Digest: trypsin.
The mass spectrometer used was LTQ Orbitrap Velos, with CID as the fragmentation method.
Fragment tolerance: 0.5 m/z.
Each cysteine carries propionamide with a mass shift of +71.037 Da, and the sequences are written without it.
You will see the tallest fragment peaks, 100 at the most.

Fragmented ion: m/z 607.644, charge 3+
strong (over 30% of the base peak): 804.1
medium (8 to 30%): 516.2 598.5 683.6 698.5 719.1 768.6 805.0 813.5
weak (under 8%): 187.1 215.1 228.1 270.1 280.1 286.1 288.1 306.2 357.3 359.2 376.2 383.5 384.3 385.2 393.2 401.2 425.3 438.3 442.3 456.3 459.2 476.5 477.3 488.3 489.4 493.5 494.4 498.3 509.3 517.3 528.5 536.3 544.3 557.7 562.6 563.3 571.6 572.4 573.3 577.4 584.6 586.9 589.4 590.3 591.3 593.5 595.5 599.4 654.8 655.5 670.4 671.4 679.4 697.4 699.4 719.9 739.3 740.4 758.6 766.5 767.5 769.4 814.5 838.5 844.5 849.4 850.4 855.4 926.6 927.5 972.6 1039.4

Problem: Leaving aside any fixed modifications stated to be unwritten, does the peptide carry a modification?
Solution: No modifications to list.

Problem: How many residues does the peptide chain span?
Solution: Number of residues: 17.

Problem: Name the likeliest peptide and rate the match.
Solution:
1. TIAVAGLAFKPDTDDMR, near certain

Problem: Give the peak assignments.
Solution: a2 at 187.1, b2 at 215.1, y2-H2O at 288.1, y7 2+ at 425.3, y8 2+ at 489.4, y10 2+ at 598.5, y12 2+ at 683.6, y13 2+ at 719.1, y14 2+ at 768.6, y15 2+ at 804.1, y7 at 849.4, y7 iso1 at 850.4

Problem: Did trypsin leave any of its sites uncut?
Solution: Missed sites: 0.